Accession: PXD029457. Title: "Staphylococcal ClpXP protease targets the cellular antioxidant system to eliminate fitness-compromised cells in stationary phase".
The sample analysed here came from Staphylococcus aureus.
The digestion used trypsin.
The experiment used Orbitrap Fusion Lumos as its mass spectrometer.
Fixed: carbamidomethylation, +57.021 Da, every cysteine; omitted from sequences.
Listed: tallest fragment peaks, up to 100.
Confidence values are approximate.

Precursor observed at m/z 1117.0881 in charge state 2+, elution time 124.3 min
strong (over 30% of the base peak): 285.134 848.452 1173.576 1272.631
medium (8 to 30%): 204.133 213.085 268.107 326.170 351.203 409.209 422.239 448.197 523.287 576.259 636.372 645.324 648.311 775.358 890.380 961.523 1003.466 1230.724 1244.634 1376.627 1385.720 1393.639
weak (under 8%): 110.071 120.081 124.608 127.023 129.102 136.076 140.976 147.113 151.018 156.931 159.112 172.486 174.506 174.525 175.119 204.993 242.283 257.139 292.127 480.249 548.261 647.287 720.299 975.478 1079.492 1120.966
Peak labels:
* 147.113 = y1 +K
* 204.133 = y2 +G
* 351.203 = y3 +F
* 422.239 = y4 +A
* 523.287 = y5 +T
* 636.372 = y6 +L
* 848.452 = y8 +PD
* 961.523 = y9 +I
* 1230.724 = y12 +LGV
* 285.134 = b2 +FH
* 448.197 = b3 +Y
* 576.259 = b5 +GA
* 647.287 = b6 +A
* 775.358 = b7 +Q
* 890.380 = b8 +D
* 1003.466 = b9 +L
* 1173.576 = b11 +LG
* 1272.631 = b12 +V
* 1385.720 = b13 +I
* 129.102 = y1-H2O
* 257.139 = a2
* 548.261 = a5
* 1244.634 = a12
* 213.085 = internal PD
* 292.127 = internal YGA
* 326.170 = internal IPD
* 645.324 = internal PDLTAF
* 110.071 = imm(H)
* 120.081 = imm(F)
* 136.076 = imm(Y)
Peptide matches: {"FHYGAAQDLLGVIPDLTAFGK": "99%"}
Mods: none | Mass error: +1.7 ppm | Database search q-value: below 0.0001 | Protein: Glutamate-1-semialdehyde 2,1-aminomutase 2 (hemL2, Q99T15) | Species: Staphylococcus aureus | Measured neutral mass: 2232.162 Da | Stretches of unproven order: F1-H2, G4-A5, L10-G11, P14-D15